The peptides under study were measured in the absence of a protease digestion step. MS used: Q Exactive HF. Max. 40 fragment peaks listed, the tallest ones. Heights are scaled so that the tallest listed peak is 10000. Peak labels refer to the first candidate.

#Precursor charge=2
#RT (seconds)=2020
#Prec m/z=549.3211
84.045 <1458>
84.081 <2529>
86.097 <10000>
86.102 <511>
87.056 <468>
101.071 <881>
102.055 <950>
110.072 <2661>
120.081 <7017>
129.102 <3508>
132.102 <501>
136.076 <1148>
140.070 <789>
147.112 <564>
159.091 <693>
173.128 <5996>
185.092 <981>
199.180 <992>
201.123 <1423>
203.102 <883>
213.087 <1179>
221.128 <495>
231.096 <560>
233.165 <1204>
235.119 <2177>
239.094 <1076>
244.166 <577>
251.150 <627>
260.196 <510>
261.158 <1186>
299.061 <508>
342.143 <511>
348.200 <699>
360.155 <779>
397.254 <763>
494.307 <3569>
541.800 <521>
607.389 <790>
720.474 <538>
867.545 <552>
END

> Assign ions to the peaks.
147.112 y_1, 260.196 y_2, 397.254 y_3, 494.307 y_4, 607.389 y_5, 720.474 y_6, 867.545 y_7, 231.096 b_2, 129.102 y_1-H2O, 213.087 b_2-H2O, 360.155 b_3-H2O, 102.055 a_1, 203.102 a_2, 233.165 int(FL-CO), 235.119 int(PH), 251.150 int(HL), 261.158 int(FL), 348.200 int(LPH), 84.045 immonium E-H2O, 84.081 immonium K-NH3, 86.097 immonium L/I, 110.072 immonium H, 120.081 immonium F

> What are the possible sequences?
ETFLLPHLK
How sure: very strong, 99%